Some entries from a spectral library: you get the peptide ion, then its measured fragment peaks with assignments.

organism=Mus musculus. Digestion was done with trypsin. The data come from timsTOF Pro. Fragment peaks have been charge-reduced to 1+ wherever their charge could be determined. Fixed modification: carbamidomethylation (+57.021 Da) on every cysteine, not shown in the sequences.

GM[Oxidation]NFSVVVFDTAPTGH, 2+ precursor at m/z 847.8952
319.105 114 b3
349.150 55 int. NFS
385.151 38
393.191 37 y4-18
411.197 491 y4
421.152 56
438.178 167 a4
442.181 36
466.174 313 b4
472.220 38
482.232 167 y5
508.187 41
520.225 40
536.180 75 b5-17
553.208 175 b5
565.242 41
585.267 47
588.274 64 b6-64
589.245 38
607.258 67
618.245 42
634.263 161 b6-18
635.250 224 b6-17
652.273 317 b6
671.418 45
682.389 38
698.309 486 y7
716.307 44
734.323 145 b7-17
749.376 37
751.342 318 b7
775.411 37
807.385 41
833.385 158 b8-17
838.419 42
845.377 999 y8
850.411 131 b8
944.445 942 y9
1043.513 930 y10
1141.485 39
1142.581 209 y11
1165.555 117
1229.612 302 y12
1233.468 82
1247.551 89
1373.684 57
1376.592 36
1405.698 41
1423.668 45
1447.690 56
1464.654 106
1490.725 57 y14
1562.902 66
1582.859 45
1631.799 80
1663.799 71
1676.761 184
1678.790 62
1694.782 578 prec
1695.938 625
1925.978 245
2040.079 39
2082.054 42
2125.780 39
Confidence: 99%

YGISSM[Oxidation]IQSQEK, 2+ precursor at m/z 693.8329
258.143 34 y2-18
284.156 38
327.137 39
335.174 38
377.149 35
387.185 36 y3-17
401.215 33
403.194 81 b4-18
404.211 73 y3
421.206 87 b4
435.190 60 int. ISSM[Oxidation]
483.730 40 y8^2+
491.245 311 y4
528.250 37
542.185 37
564.234 31
580.303 32
602.292 45
603.321 83
605.333 41
619.304 317 y5
626.317 36
655.271 66 b6
662.753 32
676.207 38
685.059 41
768.357 42 b7
791.724 66
815.424 75 y7-64
817.421 31
866.447 35
879.422 246 y7
896.414 52 b8
902.452 104 y8-64
917.477 36
947.395 39
966.454 524 y8
989.487 299 y9-64
1017.465 128
1036.464 71 y9-17
1053.485 889 y9
1069.511 36
1109.567 71
1126.535 33
1149.558 49
1160.563 37
1163.478 32
1166.570 161 y10
1188.562 42
1201.585 62
1223.594 130 y11
1239.591 103
1258.556 45
1272.639 46
1286.638 65
1304.632 69
1322.656 226
1325.656 37
1332.623 70
1368.635 410
1385.562 70
1386.653 999 prec
1389.703 360
1463.771 207
Confidence: 99%

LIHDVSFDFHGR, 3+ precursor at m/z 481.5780
254.537 213
267.128 193
276.135 43
279.094 87
280.147 225
306.151 95
309.156 185
329.032 173
334.089 304
352.164 260
366.173 225 int. IHD
369.194 534 y3
373.174 225
394.123 240
406.525 264
410.276 280
430.222 390
437.874 390
439.195 763 int. HDVS
444.150 240
464.268 181
484.326 197
497.143 201
504.818 177
530.820 494
537.351 177
539.305 181
539.974 292
541.831 237
552.267 177
578.327 186 b5
599.261 181
600.781 248
606.836 185
608.776 335 y10^2+
613.279 158 y5-18
637.361 173
662.329 142
663.922 134
664.336 142
666.358 130
670.339 91
671.803 189
684.328 126
763.401 122
771.457 146
775.420 276
778.360 443 y6
786.247 209
812.424 114 b7
813.434 162
815.389 142
821.361 154
834.412 213
865.385 999 y7
867.396 390
896.411 276
946.881 83
958.369 102
1049.486 126
1079.489 387 y9
1401.584 276
Confidence: 99%